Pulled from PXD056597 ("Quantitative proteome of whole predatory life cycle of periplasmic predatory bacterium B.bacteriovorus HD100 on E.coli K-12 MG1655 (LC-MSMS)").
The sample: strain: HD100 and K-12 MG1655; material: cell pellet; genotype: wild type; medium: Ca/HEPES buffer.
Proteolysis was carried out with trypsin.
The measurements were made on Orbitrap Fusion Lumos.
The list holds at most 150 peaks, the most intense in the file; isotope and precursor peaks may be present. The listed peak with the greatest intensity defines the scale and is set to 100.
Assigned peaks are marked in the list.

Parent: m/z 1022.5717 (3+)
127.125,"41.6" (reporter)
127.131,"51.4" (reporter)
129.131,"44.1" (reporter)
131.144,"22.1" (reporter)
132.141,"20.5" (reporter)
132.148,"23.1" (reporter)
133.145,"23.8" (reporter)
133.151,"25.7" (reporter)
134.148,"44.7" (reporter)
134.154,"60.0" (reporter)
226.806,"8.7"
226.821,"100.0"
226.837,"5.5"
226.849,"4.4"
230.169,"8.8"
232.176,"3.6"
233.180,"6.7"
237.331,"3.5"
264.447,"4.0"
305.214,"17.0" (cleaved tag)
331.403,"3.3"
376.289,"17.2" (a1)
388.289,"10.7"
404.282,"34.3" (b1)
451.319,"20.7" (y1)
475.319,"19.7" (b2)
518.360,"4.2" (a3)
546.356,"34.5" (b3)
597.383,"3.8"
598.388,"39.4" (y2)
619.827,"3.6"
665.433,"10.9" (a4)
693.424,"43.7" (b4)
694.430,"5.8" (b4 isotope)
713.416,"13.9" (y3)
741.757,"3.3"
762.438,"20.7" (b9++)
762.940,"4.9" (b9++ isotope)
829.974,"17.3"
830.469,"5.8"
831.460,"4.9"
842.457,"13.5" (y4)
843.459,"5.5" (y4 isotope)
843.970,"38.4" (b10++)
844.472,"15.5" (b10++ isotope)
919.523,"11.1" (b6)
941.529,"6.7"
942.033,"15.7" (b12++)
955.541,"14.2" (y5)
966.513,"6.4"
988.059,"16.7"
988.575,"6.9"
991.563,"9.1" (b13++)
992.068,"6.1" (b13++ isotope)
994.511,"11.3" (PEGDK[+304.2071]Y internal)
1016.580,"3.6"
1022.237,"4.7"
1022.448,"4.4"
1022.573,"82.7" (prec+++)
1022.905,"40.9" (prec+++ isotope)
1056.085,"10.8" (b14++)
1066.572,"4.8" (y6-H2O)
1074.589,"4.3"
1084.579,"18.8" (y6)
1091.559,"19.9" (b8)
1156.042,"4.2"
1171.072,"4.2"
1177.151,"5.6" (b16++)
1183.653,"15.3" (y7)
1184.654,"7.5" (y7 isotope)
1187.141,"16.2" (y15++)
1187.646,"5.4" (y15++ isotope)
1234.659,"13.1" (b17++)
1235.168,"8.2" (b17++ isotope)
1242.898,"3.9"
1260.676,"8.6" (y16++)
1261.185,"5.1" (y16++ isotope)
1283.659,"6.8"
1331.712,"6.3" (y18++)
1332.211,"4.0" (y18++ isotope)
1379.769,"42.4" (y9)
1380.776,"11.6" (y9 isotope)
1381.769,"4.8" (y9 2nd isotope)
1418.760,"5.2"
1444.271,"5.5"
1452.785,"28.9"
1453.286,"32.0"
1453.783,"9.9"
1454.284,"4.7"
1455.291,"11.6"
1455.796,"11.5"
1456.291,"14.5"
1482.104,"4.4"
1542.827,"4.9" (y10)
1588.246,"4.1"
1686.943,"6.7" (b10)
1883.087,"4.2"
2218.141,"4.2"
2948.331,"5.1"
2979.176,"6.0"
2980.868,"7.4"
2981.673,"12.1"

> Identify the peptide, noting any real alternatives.
1. [+304.2071]-VAAFPEGDK[+304.2071]YPVVELEDFK[+304.2071] 0.99

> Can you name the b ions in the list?
b1, b2, b3, b4, b6, b8, b9, b10, b12, b13, b14, b16 and b17.